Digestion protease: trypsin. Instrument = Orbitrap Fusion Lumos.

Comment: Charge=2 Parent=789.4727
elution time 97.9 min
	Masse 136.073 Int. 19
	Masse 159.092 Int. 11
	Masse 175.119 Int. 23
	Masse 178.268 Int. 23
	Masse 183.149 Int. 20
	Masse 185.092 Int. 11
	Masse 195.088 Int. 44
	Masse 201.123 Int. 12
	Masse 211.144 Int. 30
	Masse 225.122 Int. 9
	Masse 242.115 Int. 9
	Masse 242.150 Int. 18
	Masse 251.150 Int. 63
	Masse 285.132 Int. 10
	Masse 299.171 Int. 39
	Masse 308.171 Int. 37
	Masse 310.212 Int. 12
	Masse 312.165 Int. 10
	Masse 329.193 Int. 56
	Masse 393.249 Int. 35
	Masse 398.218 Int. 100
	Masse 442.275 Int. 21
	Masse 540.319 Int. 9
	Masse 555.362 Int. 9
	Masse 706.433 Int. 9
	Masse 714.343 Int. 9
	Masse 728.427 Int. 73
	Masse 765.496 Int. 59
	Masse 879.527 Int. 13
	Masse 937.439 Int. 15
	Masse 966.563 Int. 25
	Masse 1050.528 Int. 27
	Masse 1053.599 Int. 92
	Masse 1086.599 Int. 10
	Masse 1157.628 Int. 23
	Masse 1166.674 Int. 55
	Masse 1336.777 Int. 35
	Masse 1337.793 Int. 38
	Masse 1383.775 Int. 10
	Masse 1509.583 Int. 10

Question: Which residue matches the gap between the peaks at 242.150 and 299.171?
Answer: Here the gap is 57.021, a match for glycine (G) with its residue mass of 57.021.

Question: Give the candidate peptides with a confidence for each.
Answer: LQGLLSSNPLLLPGR
Conf.: almost certain, 99%

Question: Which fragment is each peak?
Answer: y10 = 1053.599, y7 = 765.496, y3 = 329.193, y11 = 1166.674, b3 = 299.171, y13 = 1336.777, int(PL) = 211.144, y9 = 966.563, y1 = 175.119, y4 = 442.275, int(PL-28) = 183.149, b2 = 242.150, y8 = 879.527, int(LS) = 201.123, y3-17 = 312.165, y5 = 555.362, b2-17 = 225.122

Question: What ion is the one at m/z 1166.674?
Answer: m/z 1166.674: y11, the last 11 residues (LSSNPLLLPGR), charge 1+.

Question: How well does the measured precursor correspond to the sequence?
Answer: The theoretical m/z is 789.4723, which gives an error of +0.5 ppm.

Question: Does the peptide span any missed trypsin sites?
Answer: None present.